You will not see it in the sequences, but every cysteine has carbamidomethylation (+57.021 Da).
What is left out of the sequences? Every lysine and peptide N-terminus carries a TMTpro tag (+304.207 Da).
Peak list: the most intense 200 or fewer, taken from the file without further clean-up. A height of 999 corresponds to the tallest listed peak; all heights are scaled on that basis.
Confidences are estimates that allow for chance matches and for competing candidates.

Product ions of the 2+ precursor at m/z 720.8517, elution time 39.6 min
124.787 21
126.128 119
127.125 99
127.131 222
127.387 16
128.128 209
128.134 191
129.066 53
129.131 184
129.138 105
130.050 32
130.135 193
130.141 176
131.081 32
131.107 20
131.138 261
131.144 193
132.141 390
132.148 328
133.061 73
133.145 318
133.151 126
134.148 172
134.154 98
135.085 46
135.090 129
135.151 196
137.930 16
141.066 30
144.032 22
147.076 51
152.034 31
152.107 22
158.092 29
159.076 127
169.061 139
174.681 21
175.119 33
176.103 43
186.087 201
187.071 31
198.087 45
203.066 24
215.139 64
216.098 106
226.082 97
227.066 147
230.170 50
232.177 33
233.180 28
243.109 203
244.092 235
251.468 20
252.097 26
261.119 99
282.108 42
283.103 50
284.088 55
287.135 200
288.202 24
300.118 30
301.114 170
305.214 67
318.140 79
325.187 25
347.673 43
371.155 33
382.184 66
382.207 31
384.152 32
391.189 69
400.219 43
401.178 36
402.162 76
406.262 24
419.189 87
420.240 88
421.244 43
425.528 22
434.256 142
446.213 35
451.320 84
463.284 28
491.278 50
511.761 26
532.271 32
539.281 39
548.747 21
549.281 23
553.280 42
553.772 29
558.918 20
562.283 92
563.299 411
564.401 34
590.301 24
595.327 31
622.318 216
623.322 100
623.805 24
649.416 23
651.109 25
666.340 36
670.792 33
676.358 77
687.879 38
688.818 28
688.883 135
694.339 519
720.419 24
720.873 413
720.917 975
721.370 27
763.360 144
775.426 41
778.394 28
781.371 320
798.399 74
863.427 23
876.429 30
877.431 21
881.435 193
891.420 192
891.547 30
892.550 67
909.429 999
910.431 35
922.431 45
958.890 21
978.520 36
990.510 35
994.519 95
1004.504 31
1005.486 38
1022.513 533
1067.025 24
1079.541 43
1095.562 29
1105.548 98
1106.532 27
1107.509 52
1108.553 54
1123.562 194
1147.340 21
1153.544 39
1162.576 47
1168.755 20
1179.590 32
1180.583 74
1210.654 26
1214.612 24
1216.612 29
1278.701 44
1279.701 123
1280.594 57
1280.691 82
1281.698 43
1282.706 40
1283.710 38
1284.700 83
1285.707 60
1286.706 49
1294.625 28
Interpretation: EEMSQLTGQN
Match confidence: almost certain
Alternative assignments: nothing close
Modified residues: only the fixed ones
Molecular formula: C52[13C]7H98N14[15N]2O23S
Monoisotopic mass: 1439.6887 Da
Precursor error: +0.1 ppm
Share of listed intensity explained: 62%
Cleavages seen: 8 of 9
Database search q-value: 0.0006
Measured neutral mass: 1439.689 Da
Specificity: one end was not made by the enzyme
Annotation: y2 = 261.119, y3 = 318.140, y4 = 419.189, y5 = 532.271, b1 = 434.256, b2 = 563.299, b3 = 694.339, b4 = 781.371, b5 = 909.429, b6 = 1022.513, b7 = 1123.562, b8 = 1180.583, y2-H2O = 243.109, y2-NH3 = 244.092, y3-NH3 = 301.114, y4-H2O = 401.178, y4-NH3 = 402.162, b4-H2O = 763.360, b5-H2O = 891.420, b6-H2O = 1004.504, b6-NH3 = 1005.486, b7-H2O = 1105.548, b7-NH3 = 1106.532, b8-H2O = 1162.576, a1 = 406.262, a3 = 666.340, a5 = 881.435, a6 = 994.519, a7 = 1095.562, internal TG-CO = 131.081, internal TG-H2O = 141.066, internal GQ-CO = 158.092, internal TG = 159.076, internal GQ = 186.087, internal SQ-H2O = 198.087, internal LT = 215.139, internal SQ = 216.098, internal TGQ = 287.135, internal QLTG = 400.219, cleaved tag = 305.214, tag reporter = 126.128, tag reporter = 127.125, tag reporter = 127.131, tag reporter = 128.128, tag reporter = 128.134, tag reporter = 129.131, tag reporter = 129.138, tag reporter = 130.135, tag reporter = 130.141, tag reporter = 131.138, tag reporter = 131.144, tag reporter = 132.141, tag reporter = 132.148, tag reporter = 133.145, tag reporter = 133.151, tag reporter = 134.148, tag reporter = 134.154, tag reporter = 135.151, b5 13C = 910.431

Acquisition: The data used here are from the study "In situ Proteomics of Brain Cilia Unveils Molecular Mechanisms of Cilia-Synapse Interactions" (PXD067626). The sample comes from Mus musculus. The sample: extract: streptavidin-enriched biotinylated proteins; fraction: fraction 1. Proteolysis was carried out with trypsin. Fragmentation method: HCD.